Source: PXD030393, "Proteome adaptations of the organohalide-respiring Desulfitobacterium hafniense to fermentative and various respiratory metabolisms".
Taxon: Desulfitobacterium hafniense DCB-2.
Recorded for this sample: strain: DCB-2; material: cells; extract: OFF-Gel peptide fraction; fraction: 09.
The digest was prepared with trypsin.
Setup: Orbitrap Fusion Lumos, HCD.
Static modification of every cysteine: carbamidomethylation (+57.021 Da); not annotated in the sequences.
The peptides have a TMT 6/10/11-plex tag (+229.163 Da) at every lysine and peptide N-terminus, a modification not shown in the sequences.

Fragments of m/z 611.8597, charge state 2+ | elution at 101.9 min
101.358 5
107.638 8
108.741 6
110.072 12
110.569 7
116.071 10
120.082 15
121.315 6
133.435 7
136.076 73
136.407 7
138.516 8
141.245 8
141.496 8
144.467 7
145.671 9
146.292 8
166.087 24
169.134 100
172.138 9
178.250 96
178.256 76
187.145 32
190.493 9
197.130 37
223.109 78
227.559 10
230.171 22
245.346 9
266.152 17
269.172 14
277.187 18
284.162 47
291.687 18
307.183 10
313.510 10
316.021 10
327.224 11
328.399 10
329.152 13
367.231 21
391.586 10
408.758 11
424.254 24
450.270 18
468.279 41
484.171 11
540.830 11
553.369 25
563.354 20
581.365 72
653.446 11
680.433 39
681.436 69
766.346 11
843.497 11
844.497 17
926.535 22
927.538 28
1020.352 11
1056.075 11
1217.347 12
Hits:
1. HTLVYTIF, probability 98%
PTMs: only the fixed ones
Formula: C57[13C]4H92N11[15N]O14
Calculated monoisotopic mass: 1221.6960 Da
Precursor error: +7.2 ppm
Matched intensity: 30%
Backbone bonds with an ion: 6 of 7
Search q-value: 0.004
Source protein: histidine kinase (Dhaf_2939, B8FYN9)
Organism: Desulfitobacterium hafniense
Specificity: one end was not made by the enzyme
Fragment matches: immonium H = 110.072 | immonium F = 120.082 | immonium Y = 136.076 | y1 = 166.087 | cleaved tag = 230.171 | b1 = 367.231 | b2-H2O = 450.270 | b2 = 468.279 | a3 = 553.369 | b3-H2O = 563.354 | b3 = 581.365 | b4 = 680.433 | b5 = 843.497 | b6-H2O = 926.535